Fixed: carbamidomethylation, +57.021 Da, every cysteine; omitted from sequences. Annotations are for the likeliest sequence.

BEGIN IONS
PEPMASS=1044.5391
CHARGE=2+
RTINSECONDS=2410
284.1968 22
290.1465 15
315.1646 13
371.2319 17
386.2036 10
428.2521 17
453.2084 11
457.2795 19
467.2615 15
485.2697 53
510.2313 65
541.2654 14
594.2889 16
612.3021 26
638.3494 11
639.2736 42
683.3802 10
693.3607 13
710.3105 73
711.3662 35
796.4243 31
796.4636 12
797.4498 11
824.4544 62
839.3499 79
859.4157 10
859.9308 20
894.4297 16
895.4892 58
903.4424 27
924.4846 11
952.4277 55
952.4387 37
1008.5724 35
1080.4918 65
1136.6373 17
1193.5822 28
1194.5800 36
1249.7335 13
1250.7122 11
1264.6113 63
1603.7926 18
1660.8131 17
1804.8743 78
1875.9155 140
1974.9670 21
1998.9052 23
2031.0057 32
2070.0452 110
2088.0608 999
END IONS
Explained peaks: y2 = 290.1465; y3 = 453.2084; y4 = 510.2313; y5 = 639.2736; y6 = 710.3105; y7 = 839.3499; y8 = 952.4387; y9 = 1080.4918; y10 = 1193.5822; y11 = 1264.6113; y14 = 1603.7926; y15 = 1660.8131; y16++ = 859.4157; y17 = 1804.8743; y18 = 1875.9155; y19 = 1974.9670; b3 = 284.1968; b4 = 371.2319; b5 = 428.2521; b6 = 485.2697; b8 = 711.3662; b9 = 824.4544; b10 = 895.4892; b11 = 1008.5724; b12 = 1136.6373; b13 = 1249.7335; y17-NH3++ = 894.4297; b6-H2O = 467.2615; b8-H2O = 693.3607; a6 = 457.2795; precursor = 2088.0608; VASG internal = 315.1646; y10 isotope = 1194.5800
Peptide matches:
* IVASGGPELALQLEAEGYDR | very strong
PTMs: none; Elemental formula: C91H146N24O32; Calculated monoisotopic mass: 2087.0535 Da; Explained intensity: 84%; Backbone bonds with an ion: 17 of 19; Source protein: ATP-dependent transporter SufC (sufC, A0A0H3C8K7); Residues: 224-243; Taxon: Caulobacter vibrioides; Neutral mass: 2087.064 Da; Order not fixed by the main ion series: P7-E8, D19-R20

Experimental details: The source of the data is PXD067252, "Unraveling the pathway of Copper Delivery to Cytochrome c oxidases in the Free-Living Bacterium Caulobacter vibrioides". The material is from Caulobacter vibrioides NA1000. The study examines how Caulobacter vibrioides delivers copper to its aa3-type and cbb3-type cytochrome c oxidases, including the roles of the FixI ATPase, the PccA chaperone, CtaG and the outer membrane receptor TccA. Label-free proteomics compared whole-cell proteomes of wild type and Cu-trafficking or oxidase mutants, and of cells grown aerobically or microaerobically in PYE medium. The sample: strain: NA1000; material: whole cells. The protein sample was treated with trypsin for digestion. Note that the instrument was timsTOF Pro.